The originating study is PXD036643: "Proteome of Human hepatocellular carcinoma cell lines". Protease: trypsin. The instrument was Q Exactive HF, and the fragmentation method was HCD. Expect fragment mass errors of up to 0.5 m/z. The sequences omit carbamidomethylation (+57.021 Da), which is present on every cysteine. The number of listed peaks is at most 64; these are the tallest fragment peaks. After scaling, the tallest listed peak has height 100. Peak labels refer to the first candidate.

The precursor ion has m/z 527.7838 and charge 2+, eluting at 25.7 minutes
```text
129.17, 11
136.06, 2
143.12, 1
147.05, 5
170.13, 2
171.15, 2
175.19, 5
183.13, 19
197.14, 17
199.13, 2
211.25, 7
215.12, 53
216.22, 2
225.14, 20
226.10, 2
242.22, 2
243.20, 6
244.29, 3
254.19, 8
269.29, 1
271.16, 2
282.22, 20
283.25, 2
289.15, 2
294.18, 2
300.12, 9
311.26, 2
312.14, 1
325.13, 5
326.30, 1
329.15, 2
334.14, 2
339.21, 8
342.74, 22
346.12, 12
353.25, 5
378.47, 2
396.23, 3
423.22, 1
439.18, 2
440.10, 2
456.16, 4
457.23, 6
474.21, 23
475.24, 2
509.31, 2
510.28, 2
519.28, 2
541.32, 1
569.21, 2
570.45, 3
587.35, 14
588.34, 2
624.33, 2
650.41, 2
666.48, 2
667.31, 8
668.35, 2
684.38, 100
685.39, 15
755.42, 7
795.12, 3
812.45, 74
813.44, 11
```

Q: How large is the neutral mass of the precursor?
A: 1053.553 Da, which is the difference m/z − 1.00728 multiplied by 2.

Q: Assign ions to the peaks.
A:
y1 +R	175.19
y3 +GN	346.12
y4 +Q	474.21
y5 +I	587.35
y6 +P	684.38
y6^2	342.74
y7 +A	755.42
y8 +G	812.45
b2 +EI	243.20
b3 +G	300.12
y4-H2O	456.16
y4-NH3	457.23
y6-NH3	667.31
b2-H2O	225.14
b3-H2O	282.22
b4-H2O	353.25
a2	215.12
y4 iso1	475.24
y5 iso1	588.34
y6-NH3 iso1	668.35
y6 iso1	685.39
y8 iso1	813.44

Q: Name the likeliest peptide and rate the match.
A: EIGAPIQGNR
Conf.: 99%

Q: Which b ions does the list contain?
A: b2 and b3.

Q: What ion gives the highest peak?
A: m/z 684.38 is due to y6, that is, the last 6 residues (PIQGNR), charge 1+.

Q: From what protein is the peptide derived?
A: Splicing factor 3B subunit 2 (SF3B2, Q13435), residues 38 to 47.